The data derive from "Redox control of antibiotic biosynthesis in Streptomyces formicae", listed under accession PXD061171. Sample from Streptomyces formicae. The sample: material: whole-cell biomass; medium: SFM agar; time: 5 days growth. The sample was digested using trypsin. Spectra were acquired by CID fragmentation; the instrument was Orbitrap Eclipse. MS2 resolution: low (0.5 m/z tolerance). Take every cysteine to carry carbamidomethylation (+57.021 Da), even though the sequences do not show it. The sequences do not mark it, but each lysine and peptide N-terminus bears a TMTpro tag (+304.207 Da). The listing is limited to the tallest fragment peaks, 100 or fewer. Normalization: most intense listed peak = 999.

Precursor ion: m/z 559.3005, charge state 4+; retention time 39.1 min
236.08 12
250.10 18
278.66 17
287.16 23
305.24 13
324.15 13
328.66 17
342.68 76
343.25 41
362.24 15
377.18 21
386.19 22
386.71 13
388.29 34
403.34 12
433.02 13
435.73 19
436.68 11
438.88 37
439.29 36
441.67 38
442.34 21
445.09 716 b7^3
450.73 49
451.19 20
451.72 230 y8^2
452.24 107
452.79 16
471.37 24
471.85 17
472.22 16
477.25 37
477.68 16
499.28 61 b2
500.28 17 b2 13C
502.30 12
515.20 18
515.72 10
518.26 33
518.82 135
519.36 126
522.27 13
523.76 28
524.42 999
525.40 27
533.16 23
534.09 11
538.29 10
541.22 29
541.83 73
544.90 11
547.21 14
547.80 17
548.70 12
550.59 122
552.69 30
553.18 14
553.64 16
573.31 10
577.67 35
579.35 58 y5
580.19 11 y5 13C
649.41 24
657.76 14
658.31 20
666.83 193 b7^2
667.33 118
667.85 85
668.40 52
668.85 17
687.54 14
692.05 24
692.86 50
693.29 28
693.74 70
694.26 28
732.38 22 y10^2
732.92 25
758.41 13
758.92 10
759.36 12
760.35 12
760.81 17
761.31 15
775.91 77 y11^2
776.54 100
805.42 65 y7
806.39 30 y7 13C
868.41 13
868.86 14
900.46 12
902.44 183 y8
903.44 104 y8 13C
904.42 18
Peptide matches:
1. GHGQSEKPPEGPYSR (0.99)
Precursor mass error: -0.3 ppm; Explained intensity: 34%; Bonds covered: 6 of 14; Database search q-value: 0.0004; From protein: Alpha/beta hydrolase fold (KY5_3572, A0A291Q9W6); Protein's organism: Streptomyces formicae; Residues whose order the peaks leave open: G1-H2, G3-Q4, E6-K7, P9-E10, G11-R15